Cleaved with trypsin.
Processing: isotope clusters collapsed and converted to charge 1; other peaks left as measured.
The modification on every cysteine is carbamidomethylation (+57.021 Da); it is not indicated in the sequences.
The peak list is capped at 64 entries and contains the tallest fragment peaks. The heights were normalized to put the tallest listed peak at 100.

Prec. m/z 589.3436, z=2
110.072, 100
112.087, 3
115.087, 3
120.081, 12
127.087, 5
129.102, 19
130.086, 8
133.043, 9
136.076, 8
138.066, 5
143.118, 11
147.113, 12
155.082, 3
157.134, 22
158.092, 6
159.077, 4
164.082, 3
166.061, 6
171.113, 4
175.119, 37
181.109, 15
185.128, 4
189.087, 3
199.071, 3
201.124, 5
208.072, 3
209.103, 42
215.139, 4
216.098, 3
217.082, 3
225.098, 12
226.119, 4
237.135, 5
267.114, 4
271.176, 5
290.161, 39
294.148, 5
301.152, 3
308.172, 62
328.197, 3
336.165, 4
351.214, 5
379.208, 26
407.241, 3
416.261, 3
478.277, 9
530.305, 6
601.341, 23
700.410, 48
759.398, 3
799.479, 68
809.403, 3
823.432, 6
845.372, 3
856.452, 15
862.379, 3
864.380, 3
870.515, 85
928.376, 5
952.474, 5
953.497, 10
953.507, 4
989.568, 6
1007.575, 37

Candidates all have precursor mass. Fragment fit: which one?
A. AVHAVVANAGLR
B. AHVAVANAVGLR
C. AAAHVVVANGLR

The answer is AVHAVVANAGLR, option A. b and y ions that find a matching peak: 12 for A, 8 for B and 2 for C.

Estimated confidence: 0.99
Fragment matches: 175.119 [y1 +R] | 416.261 [y4 +AGL] | 530.305 [y5 +N] | 601.341 [y6 +A] | 700.410 [y7 +V] | 799.479 [y8 +V] | 870.515 [y9 +A] | 1007.575 [y10 +H] | 171.113 [b2 +AV] | 308.172 [b3 +H] | 379.208 [b4 +A] | 478.277 [b5 +V] | 158.092 [y1-17] | 271.176 [y2-17] | 328.197 [y3-17] | 290.161 [b3-18] | 143.118 [a2] | 351.214 [a4] | 181.109 [internal HA-28] | 209.103 [internal HA] | 237.135 [internal VH] | 407.241 [internal VHAV] | 110.072 [H immonium] | 112.087 [R-17 immonium]